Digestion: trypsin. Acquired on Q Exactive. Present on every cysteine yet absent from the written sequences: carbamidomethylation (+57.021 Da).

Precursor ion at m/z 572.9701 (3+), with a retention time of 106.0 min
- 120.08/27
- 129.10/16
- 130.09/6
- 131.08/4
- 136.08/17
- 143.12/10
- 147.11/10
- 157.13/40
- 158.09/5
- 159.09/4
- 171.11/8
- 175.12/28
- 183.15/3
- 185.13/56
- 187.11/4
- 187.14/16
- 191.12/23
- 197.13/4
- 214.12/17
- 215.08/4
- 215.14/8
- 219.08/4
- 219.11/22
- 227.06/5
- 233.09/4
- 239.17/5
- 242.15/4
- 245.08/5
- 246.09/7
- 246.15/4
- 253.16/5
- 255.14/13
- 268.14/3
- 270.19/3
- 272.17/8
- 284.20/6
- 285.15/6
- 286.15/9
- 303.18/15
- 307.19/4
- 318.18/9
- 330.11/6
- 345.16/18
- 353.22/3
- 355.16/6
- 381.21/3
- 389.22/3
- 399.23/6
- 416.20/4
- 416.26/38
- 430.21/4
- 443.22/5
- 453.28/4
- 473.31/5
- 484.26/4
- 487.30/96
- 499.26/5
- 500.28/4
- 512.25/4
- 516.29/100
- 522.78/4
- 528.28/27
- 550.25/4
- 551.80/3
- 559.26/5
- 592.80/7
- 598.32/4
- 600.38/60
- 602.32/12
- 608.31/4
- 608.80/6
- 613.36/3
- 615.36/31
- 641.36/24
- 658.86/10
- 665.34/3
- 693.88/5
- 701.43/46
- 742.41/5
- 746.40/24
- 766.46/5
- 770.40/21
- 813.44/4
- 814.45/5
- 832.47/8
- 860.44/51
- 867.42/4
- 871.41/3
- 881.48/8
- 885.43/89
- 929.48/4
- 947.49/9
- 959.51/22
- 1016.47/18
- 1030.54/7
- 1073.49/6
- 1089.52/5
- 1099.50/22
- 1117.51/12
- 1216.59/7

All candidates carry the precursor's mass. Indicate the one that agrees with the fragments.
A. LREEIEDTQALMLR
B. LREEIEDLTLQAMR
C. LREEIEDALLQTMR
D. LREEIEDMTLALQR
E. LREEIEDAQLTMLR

Option D, LREEIEDMTLALQR.

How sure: 99%
Annotated peaks:
157.13 int(LA-CO)
158.09 y_1-NH3
175.12 y_1
185.13 int(LA)
187.14 int(TL-CO)
191.12 b_3-H2O++
197.13 int(TL-H2O)
215.08 int(MT-H2O)
215.14 int(TL)
227.06 int(ED-H2O)
233.09 int(MT)
242.15 int(LQ)
245.08 int(ED)
253.16 b_2-NH3
270.19 b_2
286.15 y_2-NH3
303.18 y_2
399.23 b_3
416.26 y_3
443.22 b_7++
487.30 y_4
500.28 a_4
528.28 b_4
550.25 b_9-H2O++
559.26 b_9++
600.38 y_5
613.36 a_5
641.36 b_5
701.43 y_6
742.41 a_6
770.40 b_6
814.45 y_7-H2O
832.47 y_7
867.42 b_7-H2O
885.43 b_7
929.48 y_8-H2O
947.49 y_8
1016.47 b_8
1089.52 a_9
1099.50 b_9-H2O
1117.51 b_9